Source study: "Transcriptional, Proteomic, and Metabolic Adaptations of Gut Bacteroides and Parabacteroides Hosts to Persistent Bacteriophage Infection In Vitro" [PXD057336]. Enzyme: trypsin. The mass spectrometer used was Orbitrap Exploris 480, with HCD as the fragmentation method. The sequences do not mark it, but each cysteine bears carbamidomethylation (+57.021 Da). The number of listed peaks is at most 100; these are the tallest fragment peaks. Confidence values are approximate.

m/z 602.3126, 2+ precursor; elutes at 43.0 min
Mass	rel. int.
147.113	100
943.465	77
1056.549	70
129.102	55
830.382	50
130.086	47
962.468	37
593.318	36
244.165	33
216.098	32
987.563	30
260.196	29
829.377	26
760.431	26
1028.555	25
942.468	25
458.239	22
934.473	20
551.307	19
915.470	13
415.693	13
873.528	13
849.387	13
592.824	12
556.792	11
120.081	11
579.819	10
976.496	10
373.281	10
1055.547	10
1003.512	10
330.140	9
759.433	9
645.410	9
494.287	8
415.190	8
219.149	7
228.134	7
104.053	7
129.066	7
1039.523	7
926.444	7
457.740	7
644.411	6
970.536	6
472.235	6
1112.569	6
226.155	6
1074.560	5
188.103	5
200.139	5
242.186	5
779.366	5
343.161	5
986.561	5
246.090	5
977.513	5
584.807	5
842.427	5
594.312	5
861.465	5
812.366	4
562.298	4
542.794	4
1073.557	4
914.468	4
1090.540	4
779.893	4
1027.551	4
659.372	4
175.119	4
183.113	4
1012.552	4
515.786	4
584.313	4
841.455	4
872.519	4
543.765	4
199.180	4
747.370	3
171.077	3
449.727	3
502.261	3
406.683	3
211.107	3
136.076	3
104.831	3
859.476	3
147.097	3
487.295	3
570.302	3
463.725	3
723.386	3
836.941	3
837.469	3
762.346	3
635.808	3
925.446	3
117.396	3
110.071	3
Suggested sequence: LNDTTGNVIEK, favoured; or LNDTTGNVEIK, outside chance
The peaks leave doubt about the order of one residue pair.
Precursor neutral mass: 1202.611 Da
What each peak is (best match):
  147.11 y1
  659.37 y6
  861.47 y8
  976.50 y9
  1090.54 y10
  228.13 b2
  343.16 b3
  129.10 y1-H2O
  130.09 y1-NH3
  211.11 b2-NH3
  200.14 a2
  593.32 p-H2O²⁺